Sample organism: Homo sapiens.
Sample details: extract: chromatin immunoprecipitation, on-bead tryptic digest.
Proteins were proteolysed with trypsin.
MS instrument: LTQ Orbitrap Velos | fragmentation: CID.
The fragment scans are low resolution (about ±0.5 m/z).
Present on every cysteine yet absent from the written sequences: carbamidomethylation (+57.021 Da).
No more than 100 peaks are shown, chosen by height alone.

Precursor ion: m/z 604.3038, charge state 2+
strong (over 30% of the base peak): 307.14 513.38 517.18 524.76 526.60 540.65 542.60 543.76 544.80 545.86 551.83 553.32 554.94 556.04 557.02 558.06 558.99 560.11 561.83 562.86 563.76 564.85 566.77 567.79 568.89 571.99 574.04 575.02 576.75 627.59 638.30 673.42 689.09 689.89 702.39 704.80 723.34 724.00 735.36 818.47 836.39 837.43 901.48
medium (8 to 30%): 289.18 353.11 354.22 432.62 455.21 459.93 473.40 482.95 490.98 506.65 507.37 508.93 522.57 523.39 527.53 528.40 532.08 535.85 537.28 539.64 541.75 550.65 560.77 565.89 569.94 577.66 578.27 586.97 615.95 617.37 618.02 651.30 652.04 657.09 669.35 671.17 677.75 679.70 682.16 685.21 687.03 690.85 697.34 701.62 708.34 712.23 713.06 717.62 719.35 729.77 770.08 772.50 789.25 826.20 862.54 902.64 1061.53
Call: VGSKTEVAECK
P(correct): 99%
Molecular formula: C49H86N14O19S; Theoretical neutral mass: 1206.5914 Da; Explained intensity: 15%; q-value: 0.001; Species: Homo sapiens; Neutral mass: 1206.593 Da
Fragment ions:
mz,ion
836.39,y7
554.94,y10^2
307.14,y2
901.48,b9
837.43,y7 iso1
735.36,y6
482.95,y8^2
473.40,b5
507.37,y4
289.18,y2-18
902.64,b9 iso1
1061.53,b10
455.21,b5-18
772.50,b8